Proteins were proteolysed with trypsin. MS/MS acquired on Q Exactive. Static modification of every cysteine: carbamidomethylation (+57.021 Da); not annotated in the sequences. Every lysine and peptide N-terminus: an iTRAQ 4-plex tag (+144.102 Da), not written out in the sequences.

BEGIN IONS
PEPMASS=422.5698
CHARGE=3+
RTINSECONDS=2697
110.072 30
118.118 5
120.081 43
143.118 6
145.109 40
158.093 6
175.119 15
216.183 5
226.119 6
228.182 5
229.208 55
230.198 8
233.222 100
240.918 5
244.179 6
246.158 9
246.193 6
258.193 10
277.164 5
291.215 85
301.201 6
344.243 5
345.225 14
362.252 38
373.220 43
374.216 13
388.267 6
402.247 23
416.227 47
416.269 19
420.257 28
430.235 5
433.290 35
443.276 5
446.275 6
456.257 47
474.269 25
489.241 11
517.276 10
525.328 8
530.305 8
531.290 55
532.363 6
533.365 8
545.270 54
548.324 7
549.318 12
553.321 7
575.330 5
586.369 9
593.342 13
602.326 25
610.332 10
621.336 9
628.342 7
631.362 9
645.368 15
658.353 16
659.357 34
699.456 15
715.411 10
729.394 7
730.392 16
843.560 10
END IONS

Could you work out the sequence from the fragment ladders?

A precursor at m/z 422.5698 with charge 3+ means a neutral mass of 1264.688 Da.

Here is the y series, read from the C-terminus and starting from water plus a proton (19.018):
y1 291.215: +272.197 = K(+144.10)
y2 420.257: +129.042 = E
y4 645.368: +225.111 = possibly P + Q
Last y ion to whole peptide (MH+): 620.33 = a gap of unknown composition

b series from the N-terminal end, starting value H+ (1.007):
b1 258.193: +257.186 = L/I with the terminal +144.10
b2 373.220: +115.027 = D
b3 474.269: +101.049 = T
b4 621.336: +147.067 = F

Combined: LDTF[gap 225.111]EK. These steps give only the mass of each gap. Leu and Ile weigh the same, so both are written L.

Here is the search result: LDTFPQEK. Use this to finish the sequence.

The gap of 225.111 is PQ, calculated 225.111.
Its calculated mass is 1264.691 Da, and the precursor gives 1264.688.

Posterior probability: 99%
Peak identities:
  120.081 imm(F)
  145.109 intact tag
  230.198 a1
  258.193 b1
  291.215 y1
  345.225 a2
  373.220 b2
  402.247 y2-H2O
  420.257 y2
  446.275 a3
  456.257 b3-H2O
  474.269 b3
  530.305 y3-H2O
  531.290 y3-NH3
  593.342 a4
  621.336 b4
  628.342 y4-NH3
  645.368 y4
Likely co-fragmented peptide: TVAHLLDQAR, 3+, precursor 423.25. Ions: y1 175.119, y2 246.158, y3 374.216, y4 489.241, b4 553.321, y5 602.326, y6 715.411